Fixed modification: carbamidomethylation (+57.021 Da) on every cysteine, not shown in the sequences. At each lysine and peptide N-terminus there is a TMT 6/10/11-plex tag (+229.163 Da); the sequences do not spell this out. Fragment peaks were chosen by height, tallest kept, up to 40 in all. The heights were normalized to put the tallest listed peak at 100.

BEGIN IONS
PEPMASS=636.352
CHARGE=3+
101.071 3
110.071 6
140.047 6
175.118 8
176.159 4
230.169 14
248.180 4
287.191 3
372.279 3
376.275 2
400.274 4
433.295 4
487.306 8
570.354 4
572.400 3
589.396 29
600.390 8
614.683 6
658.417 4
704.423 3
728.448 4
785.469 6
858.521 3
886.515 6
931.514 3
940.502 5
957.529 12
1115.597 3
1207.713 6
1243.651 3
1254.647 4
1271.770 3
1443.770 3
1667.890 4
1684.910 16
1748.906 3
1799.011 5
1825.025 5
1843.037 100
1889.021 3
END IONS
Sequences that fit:
  GLSIQGTP(ox)GM(ox)DGKR - 75%
  another sequence or form - 25%
Precursor neutral mass: 1906.034 Da
Marked peaks: 175.118 y1, 589.396 y3, 704.423 y4, 287.191 b1, 400.274 b2, 487.306 b3, 600.390 b4, 728.448 b5, 785.469 b6, 886.515 b7, 957.529 y7-64, 1115.597 y9-64, 1243.651 y10-64, 1443.770 y12-64, 1254.647 b11-64, 372.279 a2, 858.521 a7, 101.071 Imm-Q, 230.169 cleaved tag

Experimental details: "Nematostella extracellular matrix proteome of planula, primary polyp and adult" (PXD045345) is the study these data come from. Taxonomy: Nematostella vectensis. Sample details: material: decellularized mesoglea (extracellular matrix). The sample was digested using trypsin. Spectra were acquired on Q Exactive.